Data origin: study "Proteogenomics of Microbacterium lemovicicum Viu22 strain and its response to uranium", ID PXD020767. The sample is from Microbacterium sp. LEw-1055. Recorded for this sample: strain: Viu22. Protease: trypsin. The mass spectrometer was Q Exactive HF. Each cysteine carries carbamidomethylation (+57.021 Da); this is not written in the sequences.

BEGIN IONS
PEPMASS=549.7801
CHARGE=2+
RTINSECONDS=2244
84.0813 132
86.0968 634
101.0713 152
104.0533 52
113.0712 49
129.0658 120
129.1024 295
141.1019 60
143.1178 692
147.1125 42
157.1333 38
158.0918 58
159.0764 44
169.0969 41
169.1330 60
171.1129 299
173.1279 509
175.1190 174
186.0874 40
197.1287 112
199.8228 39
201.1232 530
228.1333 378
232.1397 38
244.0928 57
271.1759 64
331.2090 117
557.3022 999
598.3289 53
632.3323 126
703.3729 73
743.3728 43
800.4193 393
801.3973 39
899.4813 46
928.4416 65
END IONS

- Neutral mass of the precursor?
  (m/z − 1.00728) × 2 = 1097.546 Da.

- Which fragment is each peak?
  86.0968 immonium L/I, 101.0713 int. GA-CO, 129.0658 int. GA, 143.1178 a2, 158.0918 y1-NH3, 171.1129 b2, 175.1190 y1, 186.0874 int. GAG, 228.1333 b3, 232.1397 y2, 244.0928 int. GAD, 331.2090 y3, 557.3022 y5, 743.3728 y7, 928.4416 y10

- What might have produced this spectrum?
  GLGAGADPEVGR
How sure: almost certain
Close rivals: nothing close

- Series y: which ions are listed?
  y1, y2, y3, y5, y7 and y10.

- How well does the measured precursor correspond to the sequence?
  Error -0.8 ppm vs. calculated m/z 549.7805.

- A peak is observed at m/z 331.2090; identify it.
  At m/z 331.2090 the ion is y3, which denotes the last 3 residues (VGR), charge 1+.